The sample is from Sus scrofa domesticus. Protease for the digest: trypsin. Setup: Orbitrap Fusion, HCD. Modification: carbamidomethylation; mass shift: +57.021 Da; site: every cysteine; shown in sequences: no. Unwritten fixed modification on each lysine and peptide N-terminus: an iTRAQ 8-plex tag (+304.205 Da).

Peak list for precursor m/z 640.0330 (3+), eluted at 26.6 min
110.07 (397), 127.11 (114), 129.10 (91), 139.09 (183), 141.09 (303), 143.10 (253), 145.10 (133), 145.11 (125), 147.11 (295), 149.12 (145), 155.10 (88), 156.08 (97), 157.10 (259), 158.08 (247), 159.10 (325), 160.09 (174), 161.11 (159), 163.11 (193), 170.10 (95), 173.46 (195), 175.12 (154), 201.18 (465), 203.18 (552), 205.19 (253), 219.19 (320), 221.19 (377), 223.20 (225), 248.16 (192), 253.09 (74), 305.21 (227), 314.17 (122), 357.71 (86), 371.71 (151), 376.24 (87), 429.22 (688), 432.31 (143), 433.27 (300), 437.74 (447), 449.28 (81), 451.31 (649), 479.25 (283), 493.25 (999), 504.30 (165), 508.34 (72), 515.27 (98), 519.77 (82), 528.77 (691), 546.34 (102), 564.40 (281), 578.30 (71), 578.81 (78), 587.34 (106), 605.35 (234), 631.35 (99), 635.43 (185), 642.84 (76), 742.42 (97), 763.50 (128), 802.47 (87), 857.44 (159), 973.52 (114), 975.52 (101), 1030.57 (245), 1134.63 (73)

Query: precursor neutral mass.
The expression (m/z − 1.00728) × 3 evaluates to 1917.077 Da.

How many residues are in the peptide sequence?
It contains 12 residues.

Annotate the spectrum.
[(451.31, "y1 +K"), (564.40, "y2 +L"), (635.43, "y3 +A"), (763.50, "y4 +Q"), (433.27, "b1 +Q"), (504.30, "b2 +A"), (605.35, "b3 +T"), (742.42, "b4 +H"), (371.71, "b4^2"), (857.44, "b5 +D"), (429.22, "b5^2"), (493.25, "b6^2 +Q"), (528.77, "b7^2 +A"), (578.30, "b8^2 +V"), (587.34, "b3-H2O"), (519.77, "b7-H2O^2"), (110.07, "immonium H")]

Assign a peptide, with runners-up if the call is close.
QATHDQAVQALK [99%]

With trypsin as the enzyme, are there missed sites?
No.